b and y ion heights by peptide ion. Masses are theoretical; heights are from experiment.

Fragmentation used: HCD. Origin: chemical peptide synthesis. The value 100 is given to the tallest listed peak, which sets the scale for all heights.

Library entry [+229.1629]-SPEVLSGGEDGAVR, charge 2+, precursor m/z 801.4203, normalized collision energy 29
402.246(100) y4
317.202(95) b1
1285.638(78) y13
1200.595(65) b10
755.450(24) b5
175.119(22) y1
847.390(21) y9
642.366(19) b4
543.298(18) b3
960.474(18) y10
842.482(15) b6
1059.543(15) y11
517.273(14) y5
1085.568(14) b9
643.323(13) y13²⁺
1427.722(11) b13
760.358(9) y8
1328.653(8) b12
703.337(3) y7
899.504(3) b7

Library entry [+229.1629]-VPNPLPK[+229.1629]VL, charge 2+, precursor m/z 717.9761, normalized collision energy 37
329.239(100) b1
685.481(76) y4
1106.714(32) y8
895.618(22) y6
540.334(10) b3
750.471(8) b5
602.895(6) b7²⁺
652.429(4) b8²⁺
231.170(3) y2
343.244(3) y4²⁺
448.313(3) y6²⁺
553.860(3) y8²⁺
798.565(3) y5
1009.661(3) y7
426.291(2) b2
588.428(2) y3

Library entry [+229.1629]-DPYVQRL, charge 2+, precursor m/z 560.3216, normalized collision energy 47
345.197(100) b1
605.313(63) b3
775.446(61) y6
442.250(33) b2
704.382(15) b4
288.203(6) y2
416.262(5) y3
515.330(5) y4
132.102(4) y1
678.393(4) y5
832.440(3) b5
494.774(1) b6²⁺

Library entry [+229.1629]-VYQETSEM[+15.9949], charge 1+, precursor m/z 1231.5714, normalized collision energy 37
329.239(100) b1
492.302(69) b2
620.361(69) b3
749.403(65) b4
850.451(32) b5
937.483(23) b6
1066.525(12) b7
166.053(3) y1

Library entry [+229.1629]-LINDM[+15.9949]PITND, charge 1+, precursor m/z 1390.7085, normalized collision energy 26
685.408(100) b4
832.444(65) b5
1042.580(40) b7
1257.671(29) b9
1143.628(24) b8
456.338(18) b2
559.272(15) y5
570.381(12) b3
343.254(7) b1
1048.462(6) y9
706.308(4) y6
929.496(4) b6
935.378(4) y8

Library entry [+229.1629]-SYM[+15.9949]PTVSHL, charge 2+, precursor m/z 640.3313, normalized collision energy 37
269.161(100) y2
627.301(65) b3
356.193(48) y3
480.266(38) b2
825.401(25) b5
1011.502(19) b7
317.202(16) b1
924.470(16) b6
455.261(11) y4
653.362(8) y6
132.102(3) y1

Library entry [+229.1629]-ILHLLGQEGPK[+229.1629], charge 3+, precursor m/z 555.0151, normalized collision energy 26
567.348(100) b8²⁺
530.350(87) y3
353.744(67) b4²⁺
502.826(51) b7²⁺
473.328(46) y2
595.858(45) b9²⁺
844.473(43) y6
410.286(39) b5²⁺
659.393(39) y4
297.202(36) b3²⁺
593.397(36) b3
438.797(24) b6²⁺
706.481(19) b4
819.565(10) b5
237.168(9) y2²⁺
479.282(9) y7²⁺
787.451(8) y5
876.587(8) b6
957.557(8) y7
376.276(7) y1
535.824(7) y8²⁺
456.338(6) b2
394.229(5) y5²⁺
265.679(4) y3²⁺
422.740(4) y6²⁺
343.254(2) b1
1004.645(2) b7
330.200(1) y4²⁺
604.353(1) y9²⁺
1190.709(1) b9

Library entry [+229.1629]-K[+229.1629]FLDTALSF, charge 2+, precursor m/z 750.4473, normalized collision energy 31
567.850(100) b6²⁺
624.392(88) b7²⁺
481.807(44) b4²⁺
667.908(43) b8²⁺
532.331(28) b5²⁺
1134.692(15) b6
253.118(10) y2
962.608(9) b4
1247.776(9) b7
1063.655(6) b5
166.086(5) y1
587.428(3) b1
734.497(2) b2
847.581(2) b3

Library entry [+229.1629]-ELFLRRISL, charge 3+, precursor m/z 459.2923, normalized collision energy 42
359.213(100) b1
472.297(94) b2
619.365(31) b3
452.790(19) y7²⁺
132.102(16) y1
444.779(13) b5²⁺
219.134(12) y2
488.319(10) y4
509.332(9) y8²⁺
888.550(8) b5
732.449(6) b4
522.829(5) b6²⁺
322.714(3) y5²⁺
332.218(3) y3
379.256(3) y6²⁺
644.420(3) y5
579.371(1) b7²⁺

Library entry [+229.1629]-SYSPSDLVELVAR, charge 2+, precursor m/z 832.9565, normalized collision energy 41
866.409(100) b6
799.504(70) y7
175.119(59) y1
317.202(53) b1
567.298(48) b3
458.309(39) y4
979.493(39) b7
480.266(33) b2
1098.615(28) y10
1207.604(20) b9
1185.647(14) y11
1078.562(13) b8
246.156(12) y2
1348.711(11) y12
345.224(7) y3
587.351(7) y5
686.420(7) y6
751.382(6) b5
914.531(5) y8
1001.563(5) y9
1320.688(3) b10

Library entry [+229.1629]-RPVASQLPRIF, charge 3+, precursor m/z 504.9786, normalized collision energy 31
532.324(100) y4
491.306(96) b7²⁺
434.764(54) b6²⁺
645.408(40) y5
860.499(30) y7
166.086(21) y1
435.271(21) y3
773.467(17) y6
931.536(14) y8
1127.657(11) y10
370.734(10) b5²⁺
868.520(10) b6
193.639(8) b1²⁺
327.218(8) b4²⁺
386.271(7) b1
539.832(7) b8²⁺
981.604(7) b7
279.170(6) y2
266.666(5) y4²⁺
291.700(5) b3²⁺
740.462(4) b5
564.332(3) y10²⁺
617.883(3) b9²⁺
653.430(3) b4

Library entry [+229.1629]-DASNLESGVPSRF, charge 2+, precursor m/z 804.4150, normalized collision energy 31
749.394(100) y7
345.197(98) b1
721.875(89) b12²⁺
1102.558(89) b9
506.272(84) y4
859.436(80) b6
730.393(51) b5
1003.489(44) b8
416.234(40) b2
1263.633(40) y12
617.309(38) b4
878.437(27) y8
503.266(24) b3
1192.596(20) y11
662.362(18) y6
946.468(13) b7
991.521(13) y9
1105.564(11) y10
322.187(7) y2
605.341(7) y5
409.219(4) y3